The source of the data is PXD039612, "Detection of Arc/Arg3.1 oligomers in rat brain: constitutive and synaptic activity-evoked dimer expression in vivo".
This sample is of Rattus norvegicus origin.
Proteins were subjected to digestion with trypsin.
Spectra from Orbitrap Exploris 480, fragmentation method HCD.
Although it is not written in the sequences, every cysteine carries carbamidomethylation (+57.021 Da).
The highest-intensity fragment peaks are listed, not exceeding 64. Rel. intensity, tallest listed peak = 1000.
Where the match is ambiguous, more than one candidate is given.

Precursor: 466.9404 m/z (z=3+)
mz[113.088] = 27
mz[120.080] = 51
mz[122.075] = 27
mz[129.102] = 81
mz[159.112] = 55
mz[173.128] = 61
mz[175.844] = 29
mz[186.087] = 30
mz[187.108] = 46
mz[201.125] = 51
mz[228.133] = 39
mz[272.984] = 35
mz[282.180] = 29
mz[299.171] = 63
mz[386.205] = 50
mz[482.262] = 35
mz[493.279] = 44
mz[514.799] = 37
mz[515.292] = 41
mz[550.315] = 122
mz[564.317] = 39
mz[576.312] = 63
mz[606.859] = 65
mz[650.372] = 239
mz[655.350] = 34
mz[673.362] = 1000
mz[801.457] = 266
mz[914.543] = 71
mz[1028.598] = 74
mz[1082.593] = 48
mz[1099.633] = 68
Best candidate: VSLANLKPSLNSR
Chance of being right: 0.99
PTMs: none | Formula: C60H107N19O19 | Monoisotopic mass: 1397.7991 Da | Share of listed intensity explained: 86% | Taxon: Rattus norvegicus
Fragment matches: a2 159.112, int(SL-CO) 173.128, int(AN) 186.087, b2 187.108, int(SL) 201.125, int(NL) 228.133, b3-H2O 282.180, int(LAN) 299.171, int(SLAN) 386.205, y9²⁺ 514.799, y10²⁺ 550.315, y5 576.312, y11²⁺ 606.859, y12²⁺ 650.372, y6-H2O 655.350, y6 673.362, y7 801.457, y8 914.543, y9 1028.598, y10-NH3 1082.593, y10 1099.633